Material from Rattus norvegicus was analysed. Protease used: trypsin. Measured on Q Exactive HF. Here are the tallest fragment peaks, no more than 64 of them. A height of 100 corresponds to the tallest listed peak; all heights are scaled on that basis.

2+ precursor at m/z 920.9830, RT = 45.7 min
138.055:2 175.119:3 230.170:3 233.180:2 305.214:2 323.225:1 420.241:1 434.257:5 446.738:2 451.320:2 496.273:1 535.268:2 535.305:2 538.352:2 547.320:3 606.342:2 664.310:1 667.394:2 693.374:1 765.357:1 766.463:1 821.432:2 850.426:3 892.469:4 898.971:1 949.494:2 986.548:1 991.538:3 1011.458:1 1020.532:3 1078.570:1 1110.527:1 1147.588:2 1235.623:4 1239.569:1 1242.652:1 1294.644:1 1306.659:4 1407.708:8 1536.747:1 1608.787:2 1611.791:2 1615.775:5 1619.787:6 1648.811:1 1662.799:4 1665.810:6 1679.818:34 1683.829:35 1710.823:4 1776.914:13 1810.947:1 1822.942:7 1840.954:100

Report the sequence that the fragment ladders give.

With m/z 920.9830 and charge 2+, the precursor has a neutral mass of 1839.951 Da.

y fragments, read from the C-terminus, starting with one water and one proton (19.018):
y1 175.119: +156.101 = R
y ion 547.320: +372.201 = unidentified residues
y ion 850.426: +303.106 = unidentified residues
y ion 949.494: +99.068 = V
y ion 1020.532: +71.038 = A
y ion 1235.623: +215.091 = a gap, perhaps N + T, or Q + S
y ion 1306.659: +71.036 = A
y ion 1407.708: +101.049 = T
What is left from the last y ion to MH+: 433.25 = E with the terminal +304.21

Take a proton (1.007) as the start and read the b series from the N-terminus:
b1 434.257: +433.250 = E with the terminal +304.21
b2 535.305: +101.048 = T
b3 606.342: +71.037 = A
b4 693.374: +87.032 = S
b5 821.432: +128.058 = Q
b6 892.469: +71.037 = A
b7 991.538: +99.069 = V
b8 1078.570: +87.032 = S
b10 1294.644: +216.074 = a gap, perhaps D + T, or E + S

That gives (tmtpro)-ETASQAVS<216.074><372.201>R; these steps do not settle the rest.

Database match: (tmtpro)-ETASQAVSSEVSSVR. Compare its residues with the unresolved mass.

216.074 Da is SE, whose residues add up to 216.075.
372.201 Da is VSSV, whose residues add up to 372.201.
Total: 1839.950 Da calculated, 1839.951 Da from the precursor.

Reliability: 99%
Matched peaks:
| m/z | ion |
|---|---|
| 175.12 | y1 |
| 547.32 | y5 |
| 850.43 | y8 |
| 949.49 | y9 |
| 1020.53 | y10 |
| 1235.62 | y12 |
| 1306.66 | y13 |
| 1407.71 | y14 |
| 434.26 | b1 |
| 535.31 | b2 |
| 606.34 | b3 |
| 693.37 | b4 |
| 821.43 | b5 |
| 892.47 | b6 |
| 991.54 | b7 |
| 1078.57 | b8 |
| 1294.64 | b10 |
| 1147.59 | b9-H2O |
| 1840.95 | prec |
| 305.21 | intact tag |